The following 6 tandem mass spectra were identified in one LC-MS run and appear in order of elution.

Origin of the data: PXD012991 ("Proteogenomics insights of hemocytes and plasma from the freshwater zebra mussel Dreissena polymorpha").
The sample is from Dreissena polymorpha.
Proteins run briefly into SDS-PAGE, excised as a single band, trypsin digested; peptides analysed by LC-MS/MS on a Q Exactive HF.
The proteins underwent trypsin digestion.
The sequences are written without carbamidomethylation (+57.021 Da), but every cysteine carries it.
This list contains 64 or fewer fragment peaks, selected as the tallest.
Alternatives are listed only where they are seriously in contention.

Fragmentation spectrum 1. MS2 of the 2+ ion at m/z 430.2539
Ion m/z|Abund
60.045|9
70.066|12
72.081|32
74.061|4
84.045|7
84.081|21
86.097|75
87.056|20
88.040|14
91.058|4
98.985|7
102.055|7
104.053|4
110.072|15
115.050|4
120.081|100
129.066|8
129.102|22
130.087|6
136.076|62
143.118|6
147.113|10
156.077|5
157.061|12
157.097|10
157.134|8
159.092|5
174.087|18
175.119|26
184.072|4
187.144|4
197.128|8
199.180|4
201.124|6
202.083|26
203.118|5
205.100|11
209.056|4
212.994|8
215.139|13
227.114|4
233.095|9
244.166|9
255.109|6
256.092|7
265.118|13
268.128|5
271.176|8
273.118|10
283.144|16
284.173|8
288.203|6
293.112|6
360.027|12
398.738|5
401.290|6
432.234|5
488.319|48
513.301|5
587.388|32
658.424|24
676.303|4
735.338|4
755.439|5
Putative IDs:
- NSAVSIIR	99%
Calculated mass: 858.4923 Da | Precursor mass error: +1.1 ppm | Bonds covered: 6 of 7 | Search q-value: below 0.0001
Fragment matches: y1 = 175.119 | y2 = 288.203 | y3 = 401.290 | y4 = 488.319 | y5 = 587.388 | y6 = 658.424 | b2 = 202.083 | b3 = 273.118 | y2-NH3 = 271.176 | b2-H2O = 184.072 | b3-H2O = 255.109 | b3-NH3 = 256.092 | a1 = 87.056 | a2 = 174.087 | imm S = 60.045 | imm V = 72.081 | imm L/I = 86.097

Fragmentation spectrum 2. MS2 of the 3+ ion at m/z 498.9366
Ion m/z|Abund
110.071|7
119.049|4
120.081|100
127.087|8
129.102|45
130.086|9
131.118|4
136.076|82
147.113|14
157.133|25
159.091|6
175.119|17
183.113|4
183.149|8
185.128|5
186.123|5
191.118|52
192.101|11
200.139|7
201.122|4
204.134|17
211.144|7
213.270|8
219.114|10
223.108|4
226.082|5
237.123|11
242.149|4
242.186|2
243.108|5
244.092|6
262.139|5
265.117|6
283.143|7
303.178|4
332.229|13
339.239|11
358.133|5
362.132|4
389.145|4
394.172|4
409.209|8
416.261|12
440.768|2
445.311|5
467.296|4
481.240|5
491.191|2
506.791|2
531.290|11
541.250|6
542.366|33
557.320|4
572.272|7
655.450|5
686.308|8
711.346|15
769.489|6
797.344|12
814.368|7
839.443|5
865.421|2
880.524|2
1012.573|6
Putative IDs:
- AFYTDQNLPLKGK	99%
Calculated mass: 1493.7878 Da | Precursor mass error: +0.1 ppm | Bonds covered: 10 of 12 | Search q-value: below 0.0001
Fragment matches: y1 = 147.113 | y2 = 204.134 | y3 = 332.229 | y4 = 445.311 | y5 = 542.366 | y6 = 655.450 | y7 = 769.489 | y9 = 1012.573 | y9++ = 506.791 | y10++ = 557.320 | b2 = 219.114 | y1-H2O = 129.102 | y1-NH3 = 130.086 | y2-H2O = 186.123 | y8-NH3 = 880.524 | y8-NH3++ = 440.768 | a2 = 191.118 | LP-CO internal = 183.149 | LP internal = 211.144 | YT-CO internal = 237.123 | LK internal = 242.186 | QN internal = 243.108 | DQ internal = 244.092 | YT internal = 265.117 | PLK internal = 339.239 | DQN internal = 358.133 | imm F = 120.081 | imm Y = 136.076

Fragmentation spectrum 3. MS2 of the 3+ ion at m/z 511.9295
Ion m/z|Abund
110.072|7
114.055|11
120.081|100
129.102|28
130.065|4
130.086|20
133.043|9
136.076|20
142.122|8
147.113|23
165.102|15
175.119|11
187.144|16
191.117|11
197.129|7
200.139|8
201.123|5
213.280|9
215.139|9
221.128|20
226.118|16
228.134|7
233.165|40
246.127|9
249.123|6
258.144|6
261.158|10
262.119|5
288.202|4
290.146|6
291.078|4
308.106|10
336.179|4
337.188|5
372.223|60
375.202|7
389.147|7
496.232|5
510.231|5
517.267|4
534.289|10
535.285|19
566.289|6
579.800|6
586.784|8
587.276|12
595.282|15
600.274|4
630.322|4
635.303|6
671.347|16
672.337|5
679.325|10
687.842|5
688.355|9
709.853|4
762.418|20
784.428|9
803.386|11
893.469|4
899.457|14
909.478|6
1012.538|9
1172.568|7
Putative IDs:
- ITFCLDIHNSSVK	99%
Calculated mass: 1532.7657 Da | Precursor mass error: +0.6 ppm | Bonds covered: 8 of 12 | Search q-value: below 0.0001
Fragment matches: y1 = 147.113 | y5 = 534.289 | y6 = 671.347 | y6++ = 336.179 | y7 = 784.428 | y8 = 899.457 | y9 = 1012.538 | y10 = 1172.568 | y10++ = 586.784 | b2 = 215.139 | y1-H2O = 129.102 | y1-NH3 = 130.086 | y5-NH3 = 517.267 | b2-H2O = 197.129 | a2 = 187.144 | CLD internal = 389.147 | imm H = 110.072 | imm F = 120.081 | imm C(cam) = 133.043

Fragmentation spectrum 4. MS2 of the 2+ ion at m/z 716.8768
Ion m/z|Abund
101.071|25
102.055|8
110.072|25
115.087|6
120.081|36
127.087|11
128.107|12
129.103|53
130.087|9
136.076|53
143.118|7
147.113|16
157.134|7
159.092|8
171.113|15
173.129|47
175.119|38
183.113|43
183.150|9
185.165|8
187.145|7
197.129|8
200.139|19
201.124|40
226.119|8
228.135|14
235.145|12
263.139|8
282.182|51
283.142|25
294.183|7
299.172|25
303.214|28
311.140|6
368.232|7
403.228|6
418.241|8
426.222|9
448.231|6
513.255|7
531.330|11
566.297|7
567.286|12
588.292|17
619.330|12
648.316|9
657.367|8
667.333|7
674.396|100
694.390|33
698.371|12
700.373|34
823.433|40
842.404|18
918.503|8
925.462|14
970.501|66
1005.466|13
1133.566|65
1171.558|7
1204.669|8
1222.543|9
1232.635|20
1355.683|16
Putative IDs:
- VTVYFEYLDRK	99%
Calculated mass: 1431.7398 Da | Precursor mass error: -0.5 ppm | Bonds covered: 9 of 10 | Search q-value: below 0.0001
Fragment matches: y1 = 147.113 | y2 = 303.214 | y3 = 418.241 | y4 = 531.330 | y5 = 694.390 | y6 = 823.433 | y7 = 970.501 | y8 = 1133.566 | y8++ = 567.286 | y9 = 1232.635 | b2 = 201.124 | y1-H2O = 129.103 | y1-NH3 = 130.087 | b2-H2O = 183.113 | b3-H2O = 282.182 | a2 = 173.129 | VY-CO internal = 235.145 | VY internal = 263.139 | YF-CO internal = 283.142 | YF internal = 311.140 | imm E = 102.055 | imm F = 120.081 | imm Y = 136.076

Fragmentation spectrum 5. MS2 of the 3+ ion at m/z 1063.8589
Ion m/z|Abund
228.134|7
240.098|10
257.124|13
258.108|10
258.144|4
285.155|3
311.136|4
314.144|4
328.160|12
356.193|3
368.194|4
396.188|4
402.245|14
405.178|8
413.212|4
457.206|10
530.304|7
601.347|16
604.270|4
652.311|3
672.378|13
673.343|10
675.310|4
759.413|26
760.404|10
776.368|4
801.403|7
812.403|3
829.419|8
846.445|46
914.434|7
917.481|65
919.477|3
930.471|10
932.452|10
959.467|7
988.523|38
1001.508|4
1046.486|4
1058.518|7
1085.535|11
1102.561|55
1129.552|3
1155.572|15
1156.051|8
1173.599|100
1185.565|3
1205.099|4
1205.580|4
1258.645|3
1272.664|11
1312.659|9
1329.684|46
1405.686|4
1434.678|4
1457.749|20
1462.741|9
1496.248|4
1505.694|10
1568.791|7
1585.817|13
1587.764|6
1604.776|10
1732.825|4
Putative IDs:
- AQQEFATGVMKNEAVQQGVANAASSAAQGAVR	99%
Calculated mass: 3188.5633 Da | Precursor mass error: -2.6 ppm | Bonds covered: 22 of 31 | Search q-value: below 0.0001
Fragment matches: y4 = 402.245 | y5 = 530.304 | y6 = 601.347 | y7 = 672.378 | y8 = 759.413 | y9 = 846.445 | y10 = 917.481 | y11 = 988.523 | y12 = 1102.561 | y13 = 1173.599 | y14 = 1272.664 | y15 = 1329.684 | y16 = 1457.749 | y17 = 1585.817 | y23++ = 1129.552 | b3 = 328.160 | b4 = 457.206 | b5 = 604.270 | b6 = 675.310 | b7 = 776.368 | b9 = 932.452 | b13 = 1434.678 | b14 = 1505.694 | b15 = 1604.776 | b16 = 1732.825 | b18++ = 959.467 | y9-NH3 = 829.419 | y12-NH3 = 1085.535 | y13-H2O = 1155.572 | y15-NH3 = 1312.659 | y17-NH3 = 1568.791 | b3-NH3 = 311.136 | b9-H2O = 914.434 | b15-NH3 = 1587.764 | VQ internal = 228.134 | QE-H2O internal = 240.098 | QQ internal = 257.124 | QE internal = 258.108 | TGV internal = 258.144 | QGV internal = 285.155 | QQG internal = 314.144 | VQQ internal = 356.193 | QEF internal = 405.178 | VQQG internal = 413.212

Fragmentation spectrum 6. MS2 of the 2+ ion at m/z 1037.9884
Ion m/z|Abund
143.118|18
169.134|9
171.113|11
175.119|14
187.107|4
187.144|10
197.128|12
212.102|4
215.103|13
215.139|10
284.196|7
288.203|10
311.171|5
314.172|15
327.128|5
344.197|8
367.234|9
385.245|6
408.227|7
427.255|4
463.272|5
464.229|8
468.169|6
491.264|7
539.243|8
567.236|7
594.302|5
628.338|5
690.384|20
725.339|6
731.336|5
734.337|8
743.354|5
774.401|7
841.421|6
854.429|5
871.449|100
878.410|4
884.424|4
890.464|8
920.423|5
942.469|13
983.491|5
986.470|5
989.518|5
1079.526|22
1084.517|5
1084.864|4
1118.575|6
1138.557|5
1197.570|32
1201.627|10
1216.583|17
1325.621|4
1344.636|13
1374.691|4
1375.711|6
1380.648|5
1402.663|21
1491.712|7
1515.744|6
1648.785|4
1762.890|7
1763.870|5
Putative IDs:
- GTDNPVFFPNDPPNVWMK	90%
Calculated mass: 2073.9618 Da | Precursor mass error: +0.2 ppm | Bonds covered: 7 of 17 | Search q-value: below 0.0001
Fragment matches: y3 = 464.229 | y6 = 774.401 | y7 = 871.449 | y8 = 986.470 | y10 = 1197.570 | y11 = 1344.636 | y12 = 1491.712 | b7 = 731.336 | b8 = 878.410 | y7-NH3 = 854.429 | b5-NH3 = 468.169 | b6-NH3 = 567.236 | b13-H2O = 1380.648 | NPV internal = 311.171 | DNP internal = 327.128 | PVF internal = 344.197 | PPNV internal = 408.227 | PVFF internal = 491.264 | PPNVW internal = 594.302 | PPNVWM internal = 725.339